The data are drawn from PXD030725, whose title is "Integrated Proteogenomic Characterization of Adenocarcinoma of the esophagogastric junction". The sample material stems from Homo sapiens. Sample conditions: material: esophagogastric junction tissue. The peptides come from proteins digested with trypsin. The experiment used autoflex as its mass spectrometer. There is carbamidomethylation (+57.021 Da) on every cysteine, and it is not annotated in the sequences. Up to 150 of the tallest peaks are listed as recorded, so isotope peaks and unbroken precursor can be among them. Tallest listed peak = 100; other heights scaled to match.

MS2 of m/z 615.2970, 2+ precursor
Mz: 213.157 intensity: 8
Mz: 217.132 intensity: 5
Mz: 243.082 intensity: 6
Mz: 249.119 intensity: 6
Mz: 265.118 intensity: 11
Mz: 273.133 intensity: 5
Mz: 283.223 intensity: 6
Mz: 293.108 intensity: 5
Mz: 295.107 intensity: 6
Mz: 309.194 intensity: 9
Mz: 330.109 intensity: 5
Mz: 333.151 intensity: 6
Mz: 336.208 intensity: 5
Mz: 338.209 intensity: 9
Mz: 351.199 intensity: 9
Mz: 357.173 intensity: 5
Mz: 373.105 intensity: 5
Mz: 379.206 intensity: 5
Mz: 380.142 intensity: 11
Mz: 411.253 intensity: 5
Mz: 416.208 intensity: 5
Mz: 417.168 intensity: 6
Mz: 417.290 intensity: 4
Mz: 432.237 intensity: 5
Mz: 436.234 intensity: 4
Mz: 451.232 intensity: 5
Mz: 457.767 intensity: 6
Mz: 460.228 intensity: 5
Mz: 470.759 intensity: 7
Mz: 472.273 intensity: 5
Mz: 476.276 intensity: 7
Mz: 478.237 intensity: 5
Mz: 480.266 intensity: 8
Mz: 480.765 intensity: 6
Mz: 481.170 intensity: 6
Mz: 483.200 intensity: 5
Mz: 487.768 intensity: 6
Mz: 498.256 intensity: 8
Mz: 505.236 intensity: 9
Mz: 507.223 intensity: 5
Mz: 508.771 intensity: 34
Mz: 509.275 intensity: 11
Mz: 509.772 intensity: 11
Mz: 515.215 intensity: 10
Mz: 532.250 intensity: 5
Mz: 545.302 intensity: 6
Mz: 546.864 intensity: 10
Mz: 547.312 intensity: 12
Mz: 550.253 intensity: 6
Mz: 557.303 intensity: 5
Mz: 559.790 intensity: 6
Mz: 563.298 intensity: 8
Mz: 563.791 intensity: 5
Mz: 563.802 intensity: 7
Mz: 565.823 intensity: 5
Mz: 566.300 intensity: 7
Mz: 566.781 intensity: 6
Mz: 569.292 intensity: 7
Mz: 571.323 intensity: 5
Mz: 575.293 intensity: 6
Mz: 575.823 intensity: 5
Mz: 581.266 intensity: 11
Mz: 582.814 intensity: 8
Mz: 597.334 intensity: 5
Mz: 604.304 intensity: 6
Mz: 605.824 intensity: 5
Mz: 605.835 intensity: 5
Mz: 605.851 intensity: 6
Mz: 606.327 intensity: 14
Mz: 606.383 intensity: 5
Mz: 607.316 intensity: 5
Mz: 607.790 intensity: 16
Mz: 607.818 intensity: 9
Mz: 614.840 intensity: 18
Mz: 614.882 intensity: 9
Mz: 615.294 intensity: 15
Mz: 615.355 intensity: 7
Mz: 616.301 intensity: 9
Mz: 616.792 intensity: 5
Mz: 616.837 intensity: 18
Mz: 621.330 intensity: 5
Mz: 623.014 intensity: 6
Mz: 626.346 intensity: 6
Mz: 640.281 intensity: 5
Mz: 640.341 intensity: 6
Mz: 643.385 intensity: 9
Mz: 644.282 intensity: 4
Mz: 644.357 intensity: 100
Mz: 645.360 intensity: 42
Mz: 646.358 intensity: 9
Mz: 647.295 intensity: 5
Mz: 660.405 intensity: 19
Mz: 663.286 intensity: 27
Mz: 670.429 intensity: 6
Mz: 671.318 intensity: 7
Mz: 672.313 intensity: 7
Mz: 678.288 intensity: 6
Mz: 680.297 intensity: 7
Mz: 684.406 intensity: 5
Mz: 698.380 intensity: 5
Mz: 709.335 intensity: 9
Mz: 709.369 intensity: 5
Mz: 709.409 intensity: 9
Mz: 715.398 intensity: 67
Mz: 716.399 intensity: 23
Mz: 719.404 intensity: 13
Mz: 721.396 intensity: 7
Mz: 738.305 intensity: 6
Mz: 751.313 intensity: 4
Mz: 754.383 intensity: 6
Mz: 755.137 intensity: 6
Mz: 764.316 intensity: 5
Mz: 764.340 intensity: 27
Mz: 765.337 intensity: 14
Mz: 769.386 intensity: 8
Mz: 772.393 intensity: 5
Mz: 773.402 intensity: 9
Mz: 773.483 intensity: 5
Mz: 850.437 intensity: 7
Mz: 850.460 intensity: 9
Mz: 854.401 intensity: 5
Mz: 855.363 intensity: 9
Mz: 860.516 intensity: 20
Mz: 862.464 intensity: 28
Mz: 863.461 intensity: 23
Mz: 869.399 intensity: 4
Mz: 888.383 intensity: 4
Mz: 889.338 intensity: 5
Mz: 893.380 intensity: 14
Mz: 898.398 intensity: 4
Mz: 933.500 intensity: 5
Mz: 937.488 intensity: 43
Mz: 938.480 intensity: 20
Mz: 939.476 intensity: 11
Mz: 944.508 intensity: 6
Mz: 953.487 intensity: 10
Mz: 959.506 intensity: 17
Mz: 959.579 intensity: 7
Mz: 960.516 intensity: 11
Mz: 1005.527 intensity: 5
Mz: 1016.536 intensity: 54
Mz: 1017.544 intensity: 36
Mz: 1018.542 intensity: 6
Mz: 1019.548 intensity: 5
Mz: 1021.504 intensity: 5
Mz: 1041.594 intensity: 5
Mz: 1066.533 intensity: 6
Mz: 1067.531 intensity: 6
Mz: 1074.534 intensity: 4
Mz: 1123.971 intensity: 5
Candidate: YESMINTMLK
Assignment confidence: highly likely, 90%
Other possibilities: -
Modifications: none; Chemical formula: C53H88N12O17S2; Mass error: -3.0 ppm; Share of listed intensity explained: 10%; Protein's organism: Homo sapiens; Observed mass: 1228.579 Da; Order not fixed by the main ion series: T7-K10
Peak identities: y8 at 937.488 | precursor^2 at 615.294 | y5 at 606.327 | y6 at 719.404 | a2 at 265.118 | b3 at 380.142 | y6-18^2 at 351.199 | y7 at 850.460 | y9 at 1066.533 | b6 at 738.305 | y9 13C at 1067.531 | b2 at 293.108